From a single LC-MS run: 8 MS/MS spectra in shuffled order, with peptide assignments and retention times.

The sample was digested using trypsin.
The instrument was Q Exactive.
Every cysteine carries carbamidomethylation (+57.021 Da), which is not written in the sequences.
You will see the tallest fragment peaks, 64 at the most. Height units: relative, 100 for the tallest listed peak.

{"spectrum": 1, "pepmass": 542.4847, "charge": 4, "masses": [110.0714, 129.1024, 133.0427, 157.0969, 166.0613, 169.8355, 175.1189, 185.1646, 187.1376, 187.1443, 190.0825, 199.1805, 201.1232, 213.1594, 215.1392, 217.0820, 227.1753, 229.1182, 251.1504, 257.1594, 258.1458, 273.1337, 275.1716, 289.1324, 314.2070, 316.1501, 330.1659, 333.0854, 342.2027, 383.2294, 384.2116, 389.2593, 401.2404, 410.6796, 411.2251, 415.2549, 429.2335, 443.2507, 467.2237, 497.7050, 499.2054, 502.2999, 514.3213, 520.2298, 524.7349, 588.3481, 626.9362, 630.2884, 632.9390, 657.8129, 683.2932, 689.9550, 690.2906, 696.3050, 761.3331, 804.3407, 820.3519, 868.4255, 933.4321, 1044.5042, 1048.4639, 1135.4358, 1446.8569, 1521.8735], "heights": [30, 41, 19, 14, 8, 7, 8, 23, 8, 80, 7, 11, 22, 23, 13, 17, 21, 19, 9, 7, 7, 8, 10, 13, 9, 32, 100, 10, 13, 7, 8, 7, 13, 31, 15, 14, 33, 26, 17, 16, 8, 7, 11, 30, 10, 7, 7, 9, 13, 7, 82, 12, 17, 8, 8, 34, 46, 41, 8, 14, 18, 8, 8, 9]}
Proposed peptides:
* VGDCKSEDEVDIHYCQGR, 0.99
Annotated peaks:
683.2932: y5
820.3519: y6
129.1024: a2
804.3407: y13(2+)
410.6796: y6(2+)
520.2298: y4
110.0714: imm H
133.0427: imm C(cam)
1048.4639: y8
467.2237: y7(2+)
690.2906: y17(3+)+i
157.0969: b2
689.9550: y17(3+)
524.7349: y8(2+)
333.0854: GDC internal
175.1189: y1
933.4321: y7
696.3050: y11(2+)
Retention time: 16.4 min

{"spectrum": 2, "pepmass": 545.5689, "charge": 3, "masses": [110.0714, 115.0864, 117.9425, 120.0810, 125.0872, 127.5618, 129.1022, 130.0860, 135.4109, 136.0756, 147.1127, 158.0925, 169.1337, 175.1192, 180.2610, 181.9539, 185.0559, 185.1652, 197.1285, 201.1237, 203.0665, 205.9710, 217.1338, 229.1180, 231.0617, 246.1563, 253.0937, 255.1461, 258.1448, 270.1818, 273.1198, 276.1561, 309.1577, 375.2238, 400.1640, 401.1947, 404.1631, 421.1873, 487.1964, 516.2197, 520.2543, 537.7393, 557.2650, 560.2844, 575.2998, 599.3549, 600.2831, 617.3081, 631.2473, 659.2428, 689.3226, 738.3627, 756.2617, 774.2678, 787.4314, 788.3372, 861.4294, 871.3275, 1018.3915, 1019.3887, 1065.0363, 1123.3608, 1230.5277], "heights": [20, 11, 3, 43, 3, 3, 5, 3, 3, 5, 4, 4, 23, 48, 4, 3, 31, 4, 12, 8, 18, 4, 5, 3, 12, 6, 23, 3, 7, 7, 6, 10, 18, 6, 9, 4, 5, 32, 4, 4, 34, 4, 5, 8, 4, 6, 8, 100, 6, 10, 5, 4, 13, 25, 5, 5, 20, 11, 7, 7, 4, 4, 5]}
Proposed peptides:
* DDGSFHDPFPVMDR, 0.99
Annotated peaks:
617.3081: y5
175.1192: y1
120.0810: imm F
520.2543: y4
421.1873: y3
774.2678: b7
253.0937: HD internal
169.1337: PV-CO internal
110.0714: imm H
861.4294: y7
203.0665: a2
309.1577: y5(2+)
756.2617: b7-H2O
231.0617: b2
197.1285: PV internal
871.3275: b8
659.2428: b6
400.1640: FHD internal
600.2831: y5-NH3
1018.3915: b9
1019.3887: b9+i
273.1198: y2-NH3
631.2473: a6
404.1631: y3-NH3
557.2650: y9(2+)
158.0925: y1-NH3
487.1964: SFHD internal
Retention time: 32.7 min

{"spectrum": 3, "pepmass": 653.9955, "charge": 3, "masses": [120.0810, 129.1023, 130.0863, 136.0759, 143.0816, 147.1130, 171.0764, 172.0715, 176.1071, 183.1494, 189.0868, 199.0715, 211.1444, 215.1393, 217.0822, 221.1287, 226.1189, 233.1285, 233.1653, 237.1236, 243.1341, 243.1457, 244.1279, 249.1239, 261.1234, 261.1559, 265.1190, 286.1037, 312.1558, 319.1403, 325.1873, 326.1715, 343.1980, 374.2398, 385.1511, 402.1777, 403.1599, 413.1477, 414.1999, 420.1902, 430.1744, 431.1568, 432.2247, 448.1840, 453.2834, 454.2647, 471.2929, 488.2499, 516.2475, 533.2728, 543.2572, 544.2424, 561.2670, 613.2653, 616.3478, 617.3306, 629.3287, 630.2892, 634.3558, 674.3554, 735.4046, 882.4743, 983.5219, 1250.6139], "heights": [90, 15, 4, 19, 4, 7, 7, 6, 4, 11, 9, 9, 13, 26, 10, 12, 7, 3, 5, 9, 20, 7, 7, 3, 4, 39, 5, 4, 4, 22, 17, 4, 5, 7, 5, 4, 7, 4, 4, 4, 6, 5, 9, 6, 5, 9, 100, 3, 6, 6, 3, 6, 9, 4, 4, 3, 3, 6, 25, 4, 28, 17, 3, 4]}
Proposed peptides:
* IENGFLSESTFTYPLNK, 0.99
Annotated peaks:
471.2929: y4
120.0810: imm F
261.1559: y2
735.4046: y6
215.1393: a2
634.3558: y5
319.1403: NGF internal
243.1341: b2
136.0759: imm Y
882.4743: y7
325.1873: PLN internal
129.1023: y1-H2O
211.1444: PL internal
221.1287: TF-CO internal
183.1494: PL-CO internal
217.0822: SE internal
199.0715: SE-H2O internal
561.2670: b5
432.2247: NGFL internal
454.2647: y4-NH3
189.0868: ST internal
237.1236: TY-CO internal
244.1279: y2-NH3
147.1130: y1
171.0764: ST-H2O internal
243.1457: y2-H2O
374.2398: y3
448.1840: ENGF internal
172.0715: NG internal
544.2424: b5-NH3
533.2728: a5
265.1190: TY internal
453.2834: y4-H2O
261.1234: YP internal
130.0863: y1-NH3
414.1999: b4
674.3554: b6
617.3306: y5-NH3
543.2572: b5-H2O
233.1285: YP-CO internal
488.2499: YPLN internal
249.1239: TF internal
983.5219: y8
Retention time: 40.1 min

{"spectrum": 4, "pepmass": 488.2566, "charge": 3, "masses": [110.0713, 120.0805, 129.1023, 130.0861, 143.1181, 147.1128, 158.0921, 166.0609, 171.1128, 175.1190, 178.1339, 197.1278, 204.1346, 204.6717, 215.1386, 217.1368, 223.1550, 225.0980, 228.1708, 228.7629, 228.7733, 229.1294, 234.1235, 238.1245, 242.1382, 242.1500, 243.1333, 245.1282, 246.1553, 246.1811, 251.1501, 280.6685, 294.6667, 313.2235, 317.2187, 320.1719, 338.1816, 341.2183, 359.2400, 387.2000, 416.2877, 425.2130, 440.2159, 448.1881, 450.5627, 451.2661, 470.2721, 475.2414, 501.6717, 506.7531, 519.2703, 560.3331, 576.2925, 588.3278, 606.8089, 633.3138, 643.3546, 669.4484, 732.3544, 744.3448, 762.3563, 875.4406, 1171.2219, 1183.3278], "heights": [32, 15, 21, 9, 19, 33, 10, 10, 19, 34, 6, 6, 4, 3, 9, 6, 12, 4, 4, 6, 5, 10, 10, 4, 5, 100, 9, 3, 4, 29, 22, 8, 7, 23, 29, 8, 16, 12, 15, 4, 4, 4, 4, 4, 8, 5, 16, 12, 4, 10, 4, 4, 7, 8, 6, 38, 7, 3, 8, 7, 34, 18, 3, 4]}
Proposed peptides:
* LHSLHLEGGCLAR, 0.99
Annotated peaks:
633.3138: y6
175.1190: y1
762.3563: y7
110.0713: imm H
251.1501: b2
875.4406: y8
338.1816: b3
359.2400: y3
475.2414: HSLH internal
223.1550: a2
229.1294: y2-NH3
158.0921: y1-NH3
506.7531: y9(2+)
588.3278: b5
320.1719: b3-H2O
450.5627: y12(3+)
744.3448: y7-H2O
576.2925: y5
294.6667: b5(2+)
606.8089: y11(2+)
451.2661: b4
560.3331: a5
519.2703: y4
246.1553: y2
Retention time: 20.0 min

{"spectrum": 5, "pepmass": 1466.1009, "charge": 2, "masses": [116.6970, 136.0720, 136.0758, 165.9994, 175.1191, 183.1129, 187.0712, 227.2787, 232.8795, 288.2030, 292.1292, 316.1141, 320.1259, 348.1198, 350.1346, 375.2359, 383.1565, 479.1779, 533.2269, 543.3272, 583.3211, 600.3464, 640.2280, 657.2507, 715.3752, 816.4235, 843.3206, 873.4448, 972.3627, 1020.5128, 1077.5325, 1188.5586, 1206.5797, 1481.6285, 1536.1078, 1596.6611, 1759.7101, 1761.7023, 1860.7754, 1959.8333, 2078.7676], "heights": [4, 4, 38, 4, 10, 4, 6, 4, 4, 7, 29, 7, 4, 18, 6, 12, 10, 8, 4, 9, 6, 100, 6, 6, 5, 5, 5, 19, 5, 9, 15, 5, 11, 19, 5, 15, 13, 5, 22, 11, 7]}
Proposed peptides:
* DSYQYGEEVTYDCDEGFGTDGPASIR, 0.99
Annotated peaks:
600.3464: y6
136.0758: imm Y
292.1292: YQ internal
1860.7754: y17
873.4448: y9
1481.6285: y14
348.1198: b3-H2O
1077.5325: y11
1596.6611: y15
1759.7101: y16
375.2359: y3
1206.5797: y12
1959.8333: y18
175.1191: y1
1020.5128: y10
543.3272: y5
479.1779: YGEE internal
288.2030: y2
316.1141: GEE internal
657.2507: b5
583.3211: y6-NH3
640.2280: b5-NH3
350.1346: YGE internal
187.0712: GE internal
843.3206: b7
816.4235: y8
972.3627: b8
715.3752: y7
1188.5586: y12-H2O
Retention time: 33.0 min

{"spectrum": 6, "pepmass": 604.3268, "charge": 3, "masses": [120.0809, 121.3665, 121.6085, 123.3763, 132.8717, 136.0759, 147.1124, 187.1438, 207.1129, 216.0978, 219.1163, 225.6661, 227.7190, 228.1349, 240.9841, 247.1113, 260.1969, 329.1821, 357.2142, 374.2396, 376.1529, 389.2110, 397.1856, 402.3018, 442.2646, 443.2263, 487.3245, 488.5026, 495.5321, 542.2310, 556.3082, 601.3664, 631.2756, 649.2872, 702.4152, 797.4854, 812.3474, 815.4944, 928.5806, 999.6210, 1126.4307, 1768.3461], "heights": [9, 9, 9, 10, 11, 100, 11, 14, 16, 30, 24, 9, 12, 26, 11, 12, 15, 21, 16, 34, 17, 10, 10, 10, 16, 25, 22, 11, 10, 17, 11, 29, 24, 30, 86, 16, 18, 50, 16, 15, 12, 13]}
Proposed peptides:
* M[Oxidation]VETTAYALLTNLNLK, 0.99
Annotated peaks:
136.0759: imm Y
702.4152: y6
815.4944: y7
374.2396: y3
649.2872: b6
216.0978: TN internal
601.3664: y5
228.1349: NL internal
443.2263: TNLN internal
219.1163: a2
631.2756: b6-H2O
487.3245: y4
329.1821: LTN internal
812.3474: b7
376.1529: b3
357.2142: y3-NH3
928.5806: y8
442.2646: LLTN internal
797.4854: y7-H2O
260.1969: y2
999.6210: y9
247.1113: b2
147.1124: y1
Retention time: 45.5 min

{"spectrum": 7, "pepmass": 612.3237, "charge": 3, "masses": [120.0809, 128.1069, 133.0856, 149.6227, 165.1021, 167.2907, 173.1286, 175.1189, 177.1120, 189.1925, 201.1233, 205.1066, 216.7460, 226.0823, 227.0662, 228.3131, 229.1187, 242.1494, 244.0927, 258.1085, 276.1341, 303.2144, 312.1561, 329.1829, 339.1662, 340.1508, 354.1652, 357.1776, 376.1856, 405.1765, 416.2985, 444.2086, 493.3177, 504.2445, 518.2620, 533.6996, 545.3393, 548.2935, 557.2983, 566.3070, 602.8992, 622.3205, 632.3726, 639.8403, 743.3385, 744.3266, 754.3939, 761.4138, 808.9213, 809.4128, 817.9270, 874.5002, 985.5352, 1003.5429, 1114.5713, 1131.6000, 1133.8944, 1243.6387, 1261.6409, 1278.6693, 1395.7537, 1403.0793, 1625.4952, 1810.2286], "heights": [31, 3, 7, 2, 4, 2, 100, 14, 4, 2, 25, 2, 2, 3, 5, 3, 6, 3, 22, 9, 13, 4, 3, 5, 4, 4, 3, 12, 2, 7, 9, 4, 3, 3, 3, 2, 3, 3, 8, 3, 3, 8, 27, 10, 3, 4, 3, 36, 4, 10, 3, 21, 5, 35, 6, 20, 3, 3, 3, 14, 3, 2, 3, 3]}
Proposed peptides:
* SLQDIFQEIESELKR, 0.99
Annotated peaks:
173.1286: a2
761.4138: y6
1003.5429: y8
120.0809: imm F
632.3726: y5
201.1233: b2
244.0927: QD internal
874.5002: y7
1131.6000: y9
175.1189: y1
1278.6693: y10
276.1341: FQ internal
357.1776: LQD internal
809.4128: y13-NH3(2+)
639.8403: y10(2+)
258.1085: QE internal
416.2985: y3
557.2983: b5
405.1765: FQE internal
229.1187: DI internal
1114.5713: y9-NH3
985.5352: y8-H2O
329.1829: b3
808.9213: y13-H2O(2+)
444.2086: b4
303.2144: y2
566.3070: y9(2+)
242.1494: LQ internal
545.3393: y4
1261.6409: y10-NH3
518.2620: IFQE internal
504.2445: QDIF internal
817.9270: y13(2+)
312.1561: b3-NH3
376.1856: DIF internal
Retention time: 55.6 min

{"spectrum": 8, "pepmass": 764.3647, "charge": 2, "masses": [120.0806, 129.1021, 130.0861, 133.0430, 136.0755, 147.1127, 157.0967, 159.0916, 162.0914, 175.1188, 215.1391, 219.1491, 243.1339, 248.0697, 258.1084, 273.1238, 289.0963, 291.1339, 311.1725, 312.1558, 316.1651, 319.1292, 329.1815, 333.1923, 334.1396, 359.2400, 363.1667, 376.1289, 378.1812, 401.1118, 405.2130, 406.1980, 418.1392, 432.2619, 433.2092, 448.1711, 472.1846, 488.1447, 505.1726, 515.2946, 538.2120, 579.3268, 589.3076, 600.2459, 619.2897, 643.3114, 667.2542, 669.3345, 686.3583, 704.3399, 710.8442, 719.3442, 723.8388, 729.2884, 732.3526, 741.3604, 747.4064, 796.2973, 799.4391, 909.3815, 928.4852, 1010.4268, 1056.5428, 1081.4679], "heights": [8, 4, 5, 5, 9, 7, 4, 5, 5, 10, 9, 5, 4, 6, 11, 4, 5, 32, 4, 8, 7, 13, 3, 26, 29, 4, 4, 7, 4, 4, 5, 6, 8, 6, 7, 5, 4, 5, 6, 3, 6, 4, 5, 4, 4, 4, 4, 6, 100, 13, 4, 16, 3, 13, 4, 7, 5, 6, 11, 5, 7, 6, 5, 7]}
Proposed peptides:
* [Gln->pyro-Glu]-QISCQEIPGQQTR, 0.99
Annotated peaks:
686.3583: y6
729.2884: b6
799.4391: y7
175.1188: y1
418.1392: CQE internal
312.1558: b3
928.4852: y8
376.1289: SCQ internal
505.1726: SCQE internal
669.3345: y6-NH3
589.3076: y5
1056.5428: y9
133.0430: imm C(cam)
600.2459: b5
472.1846: b4
Retention time: 23.0 min